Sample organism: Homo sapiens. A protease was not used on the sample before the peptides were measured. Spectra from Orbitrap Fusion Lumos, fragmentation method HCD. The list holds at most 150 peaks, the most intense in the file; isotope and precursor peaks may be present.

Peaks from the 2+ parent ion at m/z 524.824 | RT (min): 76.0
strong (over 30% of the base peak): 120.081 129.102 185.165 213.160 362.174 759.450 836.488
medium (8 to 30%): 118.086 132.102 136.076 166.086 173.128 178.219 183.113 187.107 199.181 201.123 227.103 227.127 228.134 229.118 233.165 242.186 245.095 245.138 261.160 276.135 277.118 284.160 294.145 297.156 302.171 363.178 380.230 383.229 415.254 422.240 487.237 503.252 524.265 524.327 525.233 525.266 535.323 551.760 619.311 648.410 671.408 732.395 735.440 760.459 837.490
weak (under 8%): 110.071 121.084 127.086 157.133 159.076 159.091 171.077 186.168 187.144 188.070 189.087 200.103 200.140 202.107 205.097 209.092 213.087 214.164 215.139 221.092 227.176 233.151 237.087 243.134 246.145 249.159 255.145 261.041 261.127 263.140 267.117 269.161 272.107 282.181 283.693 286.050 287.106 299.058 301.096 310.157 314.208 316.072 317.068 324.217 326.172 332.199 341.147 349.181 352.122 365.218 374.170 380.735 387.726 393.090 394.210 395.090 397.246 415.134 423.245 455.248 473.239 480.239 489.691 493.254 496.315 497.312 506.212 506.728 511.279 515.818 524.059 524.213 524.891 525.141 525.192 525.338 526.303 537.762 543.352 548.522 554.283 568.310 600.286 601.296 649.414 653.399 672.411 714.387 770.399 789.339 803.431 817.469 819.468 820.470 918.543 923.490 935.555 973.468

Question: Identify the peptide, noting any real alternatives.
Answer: IVTSILKQF
Confidence: high
Other contenders: n/a

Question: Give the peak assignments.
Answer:
185.165 a2
836.488 y7
120.081 F immonium
213.160 b2
535.323 y4
422.240 y3
166.086 y1
837.490 y7 isotope
735.440 y6
302.171 int TSI
415.254 int TSIL
277.118 y2-NH3
284.160 int TSI-H2O
648.410 y5
276.135 y2-H2O
383.229 b4-H2O
294.145 y2
314.208 b3
819.468 y7-NH3
423.245 y3 isotope
935.555 y8
186.168 a2 isotope
820.470 y7-NH3 isotope
515.818 precursor-H2O++
214.164 b2 isotope
496.315 b5-H2O
649.414 y5 isotope
121.084 F immonium isotope

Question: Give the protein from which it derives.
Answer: Synemin (SYNM, O15061), residues 642 to 650.

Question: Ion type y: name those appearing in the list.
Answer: y1, y2, y3, y4, y5, y6, y7 and y8.

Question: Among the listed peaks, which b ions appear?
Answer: b2 and b3.